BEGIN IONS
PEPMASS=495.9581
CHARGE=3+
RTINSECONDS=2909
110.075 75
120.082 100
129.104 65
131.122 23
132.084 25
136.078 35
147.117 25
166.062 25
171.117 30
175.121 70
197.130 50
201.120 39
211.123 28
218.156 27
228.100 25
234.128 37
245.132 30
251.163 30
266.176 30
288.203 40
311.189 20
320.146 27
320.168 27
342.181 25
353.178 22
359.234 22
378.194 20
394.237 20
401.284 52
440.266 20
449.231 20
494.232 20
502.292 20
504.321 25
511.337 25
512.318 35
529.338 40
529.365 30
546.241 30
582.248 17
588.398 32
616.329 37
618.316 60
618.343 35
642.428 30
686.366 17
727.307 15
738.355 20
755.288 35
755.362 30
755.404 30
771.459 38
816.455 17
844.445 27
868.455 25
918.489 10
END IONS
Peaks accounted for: y1 = 175.121, y2 = 288.203, y3 = 401.284, y4 = 529.338, y5 = 642.428, y6 = 771.459, b6 = 616.329, b8 = 844.445, y4-H2O = 511.337, y4-NH3 = 512.318
Peptide call: KLSASEVEIQLIR - very strong
PTMs: none
Calculated mass: 1484.8562 Da
Mass error: -2.5 ppm
Matched intensity: 22%
Source protein: Centrosomal protein of 85 kDa (Cep85, Q8BMK0)
Neutral mass: 1484.852 Da
Order taken from the database: K1-E6

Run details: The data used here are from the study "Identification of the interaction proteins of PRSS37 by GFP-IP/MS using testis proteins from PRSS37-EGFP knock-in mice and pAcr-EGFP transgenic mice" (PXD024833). The sample under study is from Mus musculus. Conditions of this sample: material: testis; genotype: pAcr-EGFP transgenic; extract: anti-GFP immunoprecipitation. Proteins were digested with trypsin. Analysis was carried out on TripleTOF 5600.